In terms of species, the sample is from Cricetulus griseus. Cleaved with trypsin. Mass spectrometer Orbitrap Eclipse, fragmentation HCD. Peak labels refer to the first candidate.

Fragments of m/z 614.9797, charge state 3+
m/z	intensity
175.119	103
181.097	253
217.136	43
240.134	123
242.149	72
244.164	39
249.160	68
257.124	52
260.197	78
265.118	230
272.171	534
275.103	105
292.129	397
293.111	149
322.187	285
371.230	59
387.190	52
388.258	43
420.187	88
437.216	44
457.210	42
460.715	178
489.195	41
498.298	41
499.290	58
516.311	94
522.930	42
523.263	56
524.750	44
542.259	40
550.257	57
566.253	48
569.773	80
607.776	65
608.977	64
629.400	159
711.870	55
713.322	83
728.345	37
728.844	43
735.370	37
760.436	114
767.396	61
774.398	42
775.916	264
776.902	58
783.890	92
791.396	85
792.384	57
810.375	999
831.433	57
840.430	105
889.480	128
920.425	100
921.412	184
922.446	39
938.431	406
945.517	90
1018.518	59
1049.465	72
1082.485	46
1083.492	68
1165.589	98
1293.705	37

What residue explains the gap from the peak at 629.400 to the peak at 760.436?
Spacing 131.036 -> methionine (M), residue mass 131.040.

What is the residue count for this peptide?
Peptide length = 14 residues.

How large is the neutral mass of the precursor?
In daltons, 1841.917, from (m/z − 1.00728) × 3.

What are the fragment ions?
260.197 is y2 +IK | 388.258 is y3 +Q | 516.311 is y4 +Q | 629.400 is y5 +I | 760.436 is y6 +M | 889.480 is y7 +E | 1018.518 is y8 +E | 1165.589 is y9 +F | 1293.705 is y10 +K | 711.870 is y11++ +E | 775.916 is y12++ +K | 840.430 is y13++ +E | 293.111 is b2 +YE | 550.257 is b4 +KE | 1083.492 is b8 | 542.259 is b8++ | 607.776 is b9++ +M | 728.345 is b11++ +IQ | 792.384 is b12++ +Q | 371.230 is y3-NH3 | 499.290 is y4-NH3 | 767.396 is y12-NH3++ | 831.433 is y13-H2O++ | 275.103 is b2-H2O | 265.118 is a2 | 608.977 is precursor-H2O+++ | 387.190 is internal EKE | 728.844 is b11++ isotope

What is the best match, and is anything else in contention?
1. YEKEKFEEMIQQIK, 99%
Looks chimeric with: YQQPFEDFR [z=2] - 175.119 is y1 | 292.129 is b2 | 322.187 is y2 | 420.187 is b3 | 437.216 is y3 | 566.253 is y4 | 713.322 is y5 | 810.375 is y6 | 938.431 is y7